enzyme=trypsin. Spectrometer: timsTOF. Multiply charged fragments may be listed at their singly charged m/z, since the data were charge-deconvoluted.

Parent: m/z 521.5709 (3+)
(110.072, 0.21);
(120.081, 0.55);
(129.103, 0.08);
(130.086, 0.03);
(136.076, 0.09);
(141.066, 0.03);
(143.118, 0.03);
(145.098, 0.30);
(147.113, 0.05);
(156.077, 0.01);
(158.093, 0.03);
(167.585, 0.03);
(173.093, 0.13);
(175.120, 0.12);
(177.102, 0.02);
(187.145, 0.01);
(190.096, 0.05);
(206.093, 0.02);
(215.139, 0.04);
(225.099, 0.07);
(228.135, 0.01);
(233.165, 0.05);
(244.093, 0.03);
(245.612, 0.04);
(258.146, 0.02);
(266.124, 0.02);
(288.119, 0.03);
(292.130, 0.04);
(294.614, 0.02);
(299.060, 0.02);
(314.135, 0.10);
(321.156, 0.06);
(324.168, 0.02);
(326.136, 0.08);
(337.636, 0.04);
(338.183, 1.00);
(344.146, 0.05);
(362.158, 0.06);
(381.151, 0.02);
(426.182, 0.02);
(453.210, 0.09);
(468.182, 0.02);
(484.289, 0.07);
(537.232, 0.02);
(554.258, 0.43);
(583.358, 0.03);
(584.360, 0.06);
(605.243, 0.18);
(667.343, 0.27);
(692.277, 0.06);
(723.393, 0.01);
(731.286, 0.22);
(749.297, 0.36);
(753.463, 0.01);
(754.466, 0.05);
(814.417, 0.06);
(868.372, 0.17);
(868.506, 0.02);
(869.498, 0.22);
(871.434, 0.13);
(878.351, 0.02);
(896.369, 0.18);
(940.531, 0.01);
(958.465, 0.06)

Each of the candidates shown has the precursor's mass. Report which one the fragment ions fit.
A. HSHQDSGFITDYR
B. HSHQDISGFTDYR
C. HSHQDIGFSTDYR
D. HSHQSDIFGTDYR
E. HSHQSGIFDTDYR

Select A (HSHQDSGFITDYR). Tally of matched b and y ions: 15 for A, 9 for B, 9 for C, 9 for D and 7 for E.

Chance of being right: 99%
Ion assignments: {"175.12": "y1", "338.18": "y2", "453.21": "y3", "554.26": "y4", "667.34": "y5", "814.42": "y6", "871.43": "y7", "958.47": "y8", "225.10": "b2", "362.16": "b3", "245.61": "b4^2", "605.24": "b5", "692.28": "b6", "749.30": "b7", "896.37": "b8", "158.09": "y1-NH3", "321.16": "y2-NH3", "537.23": "y4-NH3", "344.15": "b3-H2O", "294.61": "b5-NH3^2", "337.64": "b6-H2O^2", "731.29": "b7-H2O", "878.35": "b8-H2O", "868.37": "a8", "187.15": "int(IT-CO)", "215.14": "int(IT)", "244.09": "int(QD)", "266.12": "int(HQ)", "292.13": "int(SGF)", "381.15": "int(HQD)", "468.18": "int(SHQD)", "110.07": "imm H", "120.08": "imm F", "136.08": "imm Y"}